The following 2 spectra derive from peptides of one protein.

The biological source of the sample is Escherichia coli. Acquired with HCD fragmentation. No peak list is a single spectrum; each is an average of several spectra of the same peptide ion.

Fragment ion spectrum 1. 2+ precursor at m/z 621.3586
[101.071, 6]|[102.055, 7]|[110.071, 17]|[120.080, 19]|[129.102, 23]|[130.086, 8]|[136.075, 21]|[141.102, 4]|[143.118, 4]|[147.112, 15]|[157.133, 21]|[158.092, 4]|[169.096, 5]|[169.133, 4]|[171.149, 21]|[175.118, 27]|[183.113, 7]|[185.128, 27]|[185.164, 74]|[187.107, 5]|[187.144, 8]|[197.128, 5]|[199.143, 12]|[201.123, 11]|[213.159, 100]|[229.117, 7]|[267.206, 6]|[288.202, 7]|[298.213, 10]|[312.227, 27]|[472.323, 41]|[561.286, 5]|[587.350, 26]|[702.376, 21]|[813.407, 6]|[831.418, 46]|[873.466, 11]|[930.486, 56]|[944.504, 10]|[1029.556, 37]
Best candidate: VLVVEDN[+0.9840]ALLR 99%
Fragment matches:
[101.071, 6] (unknown)|[102.055, 7] (immonium E)|[110.071, 17] (unknown)|[120.080, 19] (unknown)|[129.102, 23] (unknown)|[130.086, 8] (unknown)|[136.075, 21] (unknown)|[141.102, 4] (unknown)|[143.118, 4] (unknown)|[147.112, 15] (unknown)|[157.133, 21] (int AL-CO)|[158.092, 4] (y1-NH3)|[169.096, 5] (unknown)|[169.133, 4] (unknown)|[171.149, 21] (int VV-CO)|[175.118, 27] (y1)|[183.113, 7] (unknown)|[185.128, 27] (int AL)|[185.164, 74] (a2)|[187.107, 5] (unknown)|[187.144, 8] (unknown)|[197.128, 5] (unknown)|[199.143, 12] (int VV)|[201.123, 11] (int VE-CO)|[213.159, 100] (b2)|[229.117, 7] (int VE)|[267.206, 6] (unknown)|[288.202, 7] (y2)|[298.213, 10] (int ALL)|[312.227, 27] (b3)|[472.323, 41] (y4)|[561.286, 5] (unknown)|[587.350, 26] (y5)|[702.376, 21] (y6)|[813.407, 6] (y7-H2O)|[831.418, 46] (y7)|[873.466, 11] (unknown)|[930.486, 56] (y8)|[944.504, 10] (unknown)|[1029.556, 37] (y9)

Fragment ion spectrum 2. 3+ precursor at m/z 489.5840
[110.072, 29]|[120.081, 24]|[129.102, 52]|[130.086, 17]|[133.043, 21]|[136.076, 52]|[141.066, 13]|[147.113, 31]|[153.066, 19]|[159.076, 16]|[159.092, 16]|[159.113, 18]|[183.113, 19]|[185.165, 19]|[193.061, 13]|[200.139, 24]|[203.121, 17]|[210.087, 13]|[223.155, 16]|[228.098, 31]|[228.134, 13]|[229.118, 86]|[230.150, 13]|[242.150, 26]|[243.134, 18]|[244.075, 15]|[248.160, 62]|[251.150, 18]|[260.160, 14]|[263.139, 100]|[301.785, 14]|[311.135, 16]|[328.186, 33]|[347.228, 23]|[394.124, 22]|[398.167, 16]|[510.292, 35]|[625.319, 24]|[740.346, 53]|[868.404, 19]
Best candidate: VEVLSAGADDYVTK 99%
Fragment matches:
[110.072, 29] (unknown)|[120.081, 24] (unknown)|[129.102, 52] (y1-H2O)|[130.086, 17] (y1-NH3)|[133.043, 21] (unknown)|[136.076, 52] (immonium Y)|[141.066, 13] (int SA-H2O)|[147.113, 31] (y1)|[153.066, 19] (unknown)|[159.076, 16] (int SA)|[159.092, 16] (unknown)|[159.113, 18] (unknown)|[183.113, 19] (unknown)|[185.165, 19] (unknown)|[193.061, 13] (unknown)|[200.139, 24] (unknown)|[203.121, 17] (unknown)|[210.087, 13] (unknown)|[223.155, 16] (unknown)|[228.098, 31] (unknown)|[228.134, 13] (unknown)|[229.118, 86] (b2)|[230.150, 13] (y2-H2O)|[242.150, 26] (unknown)|[243.134, 18] (unknown)|[244.075, 15] (unknown)|[248.160, 62] (y2)|[251.150, 18] (unknown)|[260.160, 14] (unknown)|[263.139, 100] (int YV)|[301.785, 14] (unknown)|[311.135, 16] (unknown)|[328.186, 33] (b3)|[347.228, 23] (y3)|[394.124, 22] (int DDY)|[398.167, 16] (unknown)|[510.292, 35] (y4)|[625.319, 24] (y5)|[740.346, 53] (y6)|[868.404, 19] (y8)

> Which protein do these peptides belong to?
Transcriptional regulatory protein PhoP (phoP, P23836).

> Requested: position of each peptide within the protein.
VLVVEDNALLR (3-13), VEVLSAGADDYVTK (88-101).

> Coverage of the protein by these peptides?
Covered: 25 of 223 residues = 11%.